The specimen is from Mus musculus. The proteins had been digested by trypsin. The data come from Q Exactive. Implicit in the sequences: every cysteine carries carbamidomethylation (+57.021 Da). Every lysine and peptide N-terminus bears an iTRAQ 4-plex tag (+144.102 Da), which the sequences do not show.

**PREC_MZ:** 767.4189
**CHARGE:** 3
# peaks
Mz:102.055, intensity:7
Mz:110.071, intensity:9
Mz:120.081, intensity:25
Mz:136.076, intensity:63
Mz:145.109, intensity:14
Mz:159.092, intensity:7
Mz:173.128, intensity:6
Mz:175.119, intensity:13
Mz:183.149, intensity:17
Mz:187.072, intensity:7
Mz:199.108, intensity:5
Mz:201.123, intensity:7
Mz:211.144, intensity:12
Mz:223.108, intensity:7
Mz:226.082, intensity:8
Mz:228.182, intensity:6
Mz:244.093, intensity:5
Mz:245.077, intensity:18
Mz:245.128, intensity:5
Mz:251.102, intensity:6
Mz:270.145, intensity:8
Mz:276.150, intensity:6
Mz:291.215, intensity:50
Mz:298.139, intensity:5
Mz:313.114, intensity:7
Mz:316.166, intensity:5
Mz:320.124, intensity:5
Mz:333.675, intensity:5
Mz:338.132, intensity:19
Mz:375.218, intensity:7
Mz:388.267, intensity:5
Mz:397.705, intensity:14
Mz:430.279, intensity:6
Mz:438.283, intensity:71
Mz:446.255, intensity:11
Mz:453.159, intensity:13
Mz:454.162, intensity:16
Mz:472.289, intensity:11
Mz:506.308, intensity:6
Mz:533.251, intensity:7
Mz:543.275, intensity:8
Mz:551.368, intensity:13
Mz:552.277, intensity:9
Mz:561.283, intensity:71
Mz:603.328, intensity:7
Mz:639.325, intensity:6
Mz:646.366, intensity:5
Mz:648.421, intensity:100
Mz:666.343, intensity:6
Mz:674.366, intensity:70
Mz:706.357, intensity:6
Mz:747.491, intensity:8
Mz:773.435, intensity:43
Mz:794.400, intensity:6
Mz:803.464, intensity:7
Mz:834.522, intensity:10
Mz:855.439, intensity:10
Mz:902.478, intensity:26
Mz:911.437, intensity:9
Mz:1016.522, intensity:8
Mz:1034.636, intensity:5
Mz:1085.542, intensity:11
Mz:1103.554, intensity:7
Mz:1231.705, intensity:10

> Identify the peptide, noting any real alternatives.
MVADLVENSYSISVPIFK (confidence 99%)

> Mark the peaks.
291.215,y1
438.283,y2
551.368,y3
648.421,y4
747.491,y5
834.522,y6
1034.636,y8
276.150,b1
375.218,b2
446.255,b3
561.283,b4
674.366,b5
773.435,b6
902.478,b7
1016.522,b8
1103.554,b9
543.275,b4-H2O
1085.542,b9-H2O
173.128,internal SI-CO
183.149,internal PI-CO
187.072,internal AD
201.123,internal SI
211.144,internal PI
223.108,internal SY-CO
226.082,internal EN-H2O
244.093,internal EN
251.102,internal SY
320.124,internal SYS-H2O
338.132,internal SYS
102.055,immonium E
120.081,immonium F
136.076,immonium Y
145.109,intact tag

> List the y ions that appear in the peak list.
y1, y2, y3, y4, y5, y6 and y8.

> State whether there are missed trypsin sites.
No missed sites.

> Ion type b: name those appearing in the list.
b1, b2, b3, b4, b5, b6, b7, b8 and b9.